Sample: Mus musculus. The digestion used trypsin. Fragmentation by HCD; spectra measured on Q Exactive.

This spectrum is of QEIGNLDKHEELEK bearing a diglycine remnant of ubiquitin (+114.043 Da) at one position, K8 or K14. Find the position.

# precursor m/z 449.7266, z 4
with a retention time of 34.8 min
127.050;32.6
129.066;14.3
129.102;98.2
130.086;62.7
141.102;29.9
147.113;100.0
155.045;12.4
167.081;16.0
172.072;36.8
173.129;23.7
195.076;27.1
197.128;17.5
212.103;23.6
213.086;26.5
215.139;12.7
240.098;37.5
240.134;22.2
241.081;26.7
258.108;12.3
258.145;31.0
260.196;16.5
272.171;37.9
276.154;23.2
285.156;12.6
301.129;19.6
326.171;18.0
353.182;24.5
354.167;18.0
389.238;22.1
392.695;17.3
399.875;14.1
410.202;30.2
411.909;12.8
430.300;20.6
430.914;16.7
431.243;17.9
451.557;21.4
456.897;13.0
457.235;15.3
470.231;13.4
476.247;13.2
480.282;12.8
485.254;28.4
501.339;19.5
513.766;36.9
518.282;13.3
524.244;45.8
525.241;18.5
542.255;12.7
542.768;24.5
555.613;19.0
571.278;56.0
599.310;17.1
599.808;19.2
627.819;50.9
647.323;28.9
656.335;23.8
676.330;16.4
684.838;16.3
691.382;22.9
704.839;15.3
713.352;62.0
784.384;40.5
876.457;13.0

Evidence: y1 at 147.113, y5 at 647.323 and y6 at 784.384. Fits K8. Does not fit K14. The modification is assigned to K8: QEIGNLDK(gg)HEELEK.

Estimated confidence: 99%
Labelled peaks: 147.113 = y1, 129.102 = y1-H2O, 130.086 = y1-NH3, 713.352 = y11++, 571.278 = y8++, 627.819 = y9++, 524.244 = b5-H2O, 784.384 = y6, 240.098 = b2-H2O, 513.766 = y7++, 172.072 = internal-GN, 258.145 = y2-H2O, 410.202 = b4-H2O, 647.323 = y5, 241.081 = b2-NH3, 353.182 = b3-H2O, 276.154 = y2, 389.238 = y3, 354.167 = b3-NH3, 392.695 = y6++, 676.330 = y10-NH3++, 684.838 = y10++, 457.235 = y10+++ isotope, 704.839 = y11-NH3++, 518.282 = y4, 456.897 = y10+++, 542.255 = b5, 285.156 = internal-IGN, 258.108 = b2